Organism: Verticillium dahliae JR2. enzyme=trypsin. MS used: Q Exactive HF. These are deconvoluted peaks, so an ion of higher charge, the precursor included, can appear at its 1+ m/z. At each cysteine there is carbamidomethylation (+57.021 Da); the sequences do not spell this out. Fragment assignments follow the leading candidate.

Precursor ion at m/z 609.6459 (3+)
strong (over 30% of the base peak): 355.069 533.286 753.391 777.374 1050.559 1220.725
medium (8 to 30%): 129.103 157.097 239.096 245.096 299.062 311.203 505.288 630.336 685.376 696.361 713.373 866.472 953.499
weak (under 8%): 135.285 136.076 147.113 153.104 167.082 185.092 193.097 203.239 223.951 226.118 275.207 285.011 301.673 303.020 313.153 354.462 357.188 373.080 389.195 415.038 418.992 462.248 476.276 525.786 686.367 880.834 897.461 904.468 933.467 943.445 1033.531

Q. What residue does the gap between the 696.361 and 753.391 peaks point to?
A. Here the gap is 57.030, a match for glycine (G) with its residue mass of 57.021.

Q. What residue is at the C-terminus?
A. Lysine, written K.

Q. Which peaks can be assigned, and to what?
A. 147.113 = y1 +K | 275.207 = y2 +K | 476.276 = y4 +SN | 696.361 = y6 +YG | 753.391 = y7 +G | 866.472 = y8 +I | 953.499 = y9 +S | 1050.559 = y10 +P | 525.786 = y10(2+) | 462.248 = b4 | 533.286 = b5 +A | 630.336 = b6 +P | 777.374 = b7 +M[Oxidation] | 389.195 = b7(2+) | 129.103 = y1-18 | 1033.531 = y10-17 | 713.373 = b7-64 | 897.461 = b9-64 | 943.445 = b9-18 | 505.288 = a5 | 157.097 = int. PS-28 | 167.082 = int. PS-18 | 185.092 = int. PS | 245.096 = int. PM[Oxidation] | 136.076 = imm. Y

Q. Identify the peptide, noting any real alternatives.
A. FRGTAPM[Oxidation]PSIGYGSNKK (99%)

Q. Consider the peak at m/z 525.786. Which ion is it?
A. m/z 525.786, ion y10(2+), the last 10 residues (PSIGYGSNKK), charge 2+.

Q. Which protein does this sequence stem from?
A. 60S ribosomal protein L32 (VDGE_05698, A0A444S7I0), residues 63 to 79 (shared; other genes: 1).

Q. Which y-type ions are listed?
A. y1, y2, y4, y6, y7, y8, y9 and y10.

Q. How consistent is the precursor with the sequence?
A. theoretical_mz=609.6454; error=+0.7 ppm.